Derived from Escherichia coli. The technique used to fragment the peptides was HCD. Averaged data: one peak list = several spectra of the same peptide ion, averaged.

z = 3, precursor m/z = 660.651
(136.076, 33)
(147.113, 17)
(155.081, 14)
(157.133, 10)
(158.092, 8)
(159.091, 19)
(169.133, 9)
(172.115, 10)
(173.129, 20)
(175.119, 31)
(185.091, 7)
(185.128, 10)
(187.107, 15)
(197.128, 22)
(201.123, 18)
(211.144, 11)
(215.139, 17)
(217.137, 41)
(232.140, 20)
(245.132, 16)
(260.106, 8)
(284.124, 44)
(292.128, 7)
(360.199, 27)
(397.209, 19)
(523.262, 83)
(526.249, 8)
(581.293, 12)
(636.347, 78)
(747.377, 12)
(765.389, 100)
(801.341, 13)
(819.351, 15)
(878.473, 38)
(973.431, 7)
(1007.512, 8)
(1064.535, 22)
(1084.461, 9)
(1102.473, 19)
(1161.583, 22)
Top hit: MLAGTEESPGEIELYQGR (99%)
PTMs: none | Monoisotopic mass: 1978.9306 Da | Share of listed intensity explained: 82% | Backbone bonds with an ion: 11 of 17 | Organism: Escherichia coli
Identified fragments:
136.076,imm(Y)
155.081,int. PG
157.133,int. LA-CO
158.092,y1-NH3
175.119,y1
185.091,int. SP
185.128,int. LA
217.137,a2
232.140,y2
245.132,b2
284.124,int. PGE
292.128,int. YQ
360.199,y3
397.209,int. PGEI
523.262,y4
526.249,int. PGEIE
581.293,y10^2
636.347,y5
747.377,y6-H2O
765.389,y6
801.341,b8-H2O
819.351,b8
878.473,y7
973.431,b10
1007.512,y8
1064.535,y9
1084.461,b11-H2O
1102.473,b11
1161.583,y10